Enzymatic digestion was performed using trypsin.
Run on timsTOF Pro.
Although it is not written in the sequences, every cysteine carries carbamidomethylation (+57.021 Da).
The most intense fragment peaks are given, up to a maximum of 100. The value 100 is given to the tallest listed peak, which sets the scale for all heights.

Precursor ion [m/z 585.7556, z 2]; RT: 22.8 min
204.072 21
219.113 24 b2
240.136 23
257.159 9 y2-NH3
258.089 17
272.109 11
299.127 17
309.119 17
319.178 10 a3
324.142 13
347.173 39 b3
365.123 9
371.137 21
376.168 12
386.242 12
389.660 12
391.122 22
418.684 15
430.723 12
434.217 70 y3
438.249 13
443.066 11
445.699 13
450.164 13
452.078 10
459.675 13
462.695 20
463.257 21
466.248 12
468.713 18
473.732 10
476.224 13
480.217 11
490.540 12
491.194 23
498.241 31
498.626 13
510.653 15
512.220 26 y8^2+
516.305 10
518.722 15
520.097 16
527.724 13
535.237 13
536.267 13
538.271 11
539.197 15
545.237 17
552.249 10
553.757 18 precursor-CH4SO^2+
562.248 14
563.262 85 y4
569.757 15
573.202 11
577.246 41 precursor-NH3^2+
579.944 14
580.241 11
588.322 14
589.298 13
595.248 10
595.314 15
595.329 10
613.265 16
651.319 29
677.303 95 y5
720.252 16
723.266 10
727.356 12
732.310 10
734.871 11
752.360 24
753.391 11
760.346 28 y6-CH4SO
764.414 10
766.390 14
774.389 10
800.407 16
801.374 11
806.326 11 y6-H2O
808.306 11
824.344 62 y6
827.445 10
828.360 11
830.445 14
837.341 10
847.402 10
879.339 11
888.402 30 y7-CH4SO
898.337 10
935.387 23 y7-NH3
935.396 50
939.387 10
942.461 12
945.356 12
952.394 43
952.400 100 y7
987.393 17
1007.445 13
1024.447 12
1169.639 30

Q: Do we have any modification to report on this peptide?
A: Yes: oxidation on M4.

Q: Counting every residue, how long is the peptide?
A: Length: 9 residues.

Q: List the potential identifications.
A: {"FAQM[+15.9949]NECVR": 0.99}

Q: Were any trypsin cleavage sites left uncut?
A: Zero missed sites.

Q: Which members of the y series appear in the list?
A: y3, y4, y5, y6, y7 and y8.

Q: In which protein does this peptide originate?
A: Valine--tRNA ligase (valS, Q9A8N3), residues 608 to 616.